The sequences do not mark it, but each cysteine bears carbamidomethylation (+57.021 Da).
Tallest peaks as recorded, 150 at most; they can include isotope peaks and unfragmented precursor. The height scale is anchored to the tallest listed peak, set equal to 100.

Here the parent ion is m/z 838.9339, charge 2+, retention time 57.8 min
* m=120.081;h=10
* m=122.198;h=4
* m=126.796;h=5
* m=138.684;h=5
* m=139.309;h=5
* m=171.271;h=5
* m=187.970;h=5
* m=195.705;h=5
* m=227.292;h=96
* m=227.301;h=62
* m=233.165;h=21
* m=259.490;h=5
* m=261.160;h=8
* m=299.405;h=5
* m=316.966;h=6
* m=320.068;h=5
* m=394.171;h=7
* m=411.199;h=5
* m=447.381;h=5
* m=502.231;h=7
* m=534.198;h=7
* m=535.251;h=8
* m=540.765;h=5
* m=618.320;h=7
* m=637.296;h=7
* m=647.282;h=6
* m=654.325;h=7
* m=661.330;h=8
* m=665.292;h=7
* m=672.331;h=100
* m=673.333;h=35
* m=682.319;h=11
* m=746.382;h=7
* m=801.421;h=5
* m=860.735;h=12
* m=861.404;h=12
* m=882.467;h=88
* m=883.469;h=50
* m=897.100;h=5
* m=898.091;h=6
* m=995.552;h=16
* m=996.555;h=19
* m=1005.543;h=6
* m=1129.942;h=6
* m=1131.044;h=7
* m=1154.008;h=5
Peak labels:
672.331,y6
882.467,y8
995.552,y9
261.160,b2
682.319,b6
1005.543,b9
654.325,y6-H2O
502.231,b5-NH3
665.292,b6-NH3
233.165,a2
411.199,internal PGQQ
120.081,imm. F
673.333,y6+i
883.469,y8+i
996.555,y9+i
Possible peptides:
1) FLSNGYIPIPGQQDK - 90%
Calculated mass: 1675.8570 Da; Precursor mass error: -2.2 ppm; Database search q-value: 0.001; Precursor neutral mass: 1675.853 Da

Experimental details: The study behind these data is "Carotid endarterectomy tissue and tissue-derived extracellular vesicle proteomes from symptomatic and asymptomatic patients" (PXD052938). Species sampled: Homo sapiens. Proteins were cut into peptides with trypsin. The instrument in this experiment was Orbitrap Exploris 480; ions were fragmented by HCD.